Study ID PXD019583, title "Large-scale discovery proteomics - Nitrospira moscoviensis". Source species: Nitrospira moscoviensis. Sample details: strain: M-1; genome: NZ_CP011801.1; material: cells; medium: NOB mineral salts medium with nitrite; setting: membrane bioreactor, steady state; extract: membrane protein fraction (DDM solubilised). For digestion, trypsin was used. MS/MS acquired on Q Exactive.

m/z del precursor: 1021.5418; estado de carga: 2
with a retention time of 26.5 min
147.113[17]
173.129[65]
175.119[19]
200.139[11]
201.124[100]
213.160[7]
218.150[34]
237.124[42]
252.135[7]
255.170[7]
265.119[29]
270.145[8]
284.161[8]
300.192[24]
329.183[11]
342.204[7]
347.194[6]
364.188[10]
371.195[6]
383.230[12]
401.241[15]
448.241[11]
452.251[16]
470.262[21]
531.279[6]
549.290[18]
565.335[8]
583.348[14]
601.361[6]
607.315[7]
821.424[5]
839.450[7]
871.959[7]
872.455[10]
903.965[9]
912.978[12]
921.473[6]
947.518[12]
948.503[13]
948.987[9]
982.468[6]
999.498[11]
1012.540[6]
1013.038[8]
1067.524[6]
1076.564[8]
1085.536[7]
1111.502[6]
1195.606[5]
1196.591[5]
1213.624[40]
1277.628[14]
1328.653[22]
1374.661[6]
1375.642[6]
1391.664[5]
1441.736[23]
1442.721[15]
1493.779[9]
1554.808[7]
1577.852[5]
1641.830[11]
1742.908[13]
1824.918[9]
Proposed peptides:
- SLVTSLLDHERIETTEAK	almost certain, 99%
Elemental formula: C87H148N24O32
Matched intensity: 72%
Bond coverage: 14 of 17
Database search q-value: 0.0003
Neutral mass: 2041.069 Da
Order not fixed by the main ion series: S1-L2, R11-E13
Assigned peaks:
201.12: b2
173.13: a2
1213.62: y10
218.15: y2
300.19: b3
1441.74: y12
1328.65: y11
470.26: b5-18
549.29: y5
147.11: y1
401.24: b4
583.35: b6-18
1742.91: y15
948.50: b17^2
912.98: b16^2
947.52: y8
383.23: b4-18
329.18: y3-18
1641.83: y14
200.14: y2-18
448.24: y4
872.46: y15^2 isotope
1493.78: b13
1824.92: b16
903.97: b16-18^2
1076.56: y9
1013.04: p-17^2
1554.81: y13
607.32: y10^2
213.16: int(LV)
839.45: b15-18^2
871.96: y15^2
342.20: int(LLD)
347.19: y3
921.47: y16^2
601.36: b6
1012.54: p-18^2
531.28: y5-18
821.42: y14^2
1196.59: y10-17
1195.61: y10-18